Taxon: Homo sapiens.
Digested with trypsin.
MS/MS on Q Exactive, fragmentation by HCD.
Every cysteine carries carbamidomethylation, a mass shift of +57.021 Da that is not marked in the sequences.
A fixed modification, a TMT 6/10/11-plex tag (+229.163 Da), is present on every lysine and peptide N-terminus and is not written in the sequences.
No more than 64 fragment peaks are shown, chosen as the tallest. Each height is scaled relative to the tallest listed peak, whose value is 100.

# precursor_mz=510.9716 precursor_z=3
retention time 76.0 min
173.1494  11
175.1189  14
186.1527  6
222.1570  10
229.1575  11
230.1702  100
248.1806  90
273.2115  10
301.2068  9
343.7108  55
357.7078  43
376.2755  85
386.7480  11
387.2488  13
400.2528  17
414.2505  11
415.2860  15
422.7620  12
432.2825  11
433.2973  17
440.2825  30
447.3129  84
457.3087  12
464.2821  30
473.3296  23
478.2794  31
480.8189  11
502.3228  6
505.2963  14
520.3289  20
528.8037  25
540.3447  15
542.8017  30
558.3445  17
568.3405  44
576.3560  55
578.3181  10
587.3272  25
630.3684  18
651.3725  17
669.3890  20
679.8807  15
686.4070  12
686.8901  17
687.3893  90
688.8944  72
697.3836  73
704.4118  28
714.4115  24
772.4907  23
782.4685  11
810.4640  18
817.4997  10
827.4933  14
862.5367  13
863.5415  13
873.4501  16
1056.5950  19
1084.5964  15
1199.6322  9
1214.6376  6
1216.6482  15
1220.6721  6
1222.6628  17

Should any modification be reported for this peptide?
Modifications to report: none.

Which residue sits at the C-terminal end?
Lysine, written K.

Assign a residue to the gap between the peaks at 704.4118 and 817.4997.
The distance between the peaks is 113.0879, which fits the residue mass of leucine or isoleucine (L/I), 113.0841.

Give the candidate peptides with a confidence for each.
ARQELQEAK (confidence 0.99)

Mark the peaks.
229.16 b2++ | 230.17 intact tag | 273.21 a1+ | 301.21 b1+ | 357.71 b4++ | 376.28 y1+ | 414.25 b5++ | 440.28 b2-NH3+ | 447.31 y2+ | 457.31 b2+ | 478.28 b6++ | 505.30 p-NH3+++ | 542.80 b7++ | 558.34 y3-H2O+ | 568.34 b3-NH3+ | 576.36 y3+ | 578.32 b8++ | 686.41 y4-H2O+ | 687.39 y4-NH3+ | 697.38 b4-NH3+ | 704.41 y4+ | 714.41 b4+ | 810.46 b5-NH3+ | 817.50 y5+ | 827.49 b5+ | 1056.60 y7-H2O+ | 1084.60 b7+

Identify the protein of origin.
Nuclear mitotic apparatus protein 1 (NUMA1, Q14980), residues 845 to 853.

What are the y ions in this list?
y1, y2, y3, y4 and y5.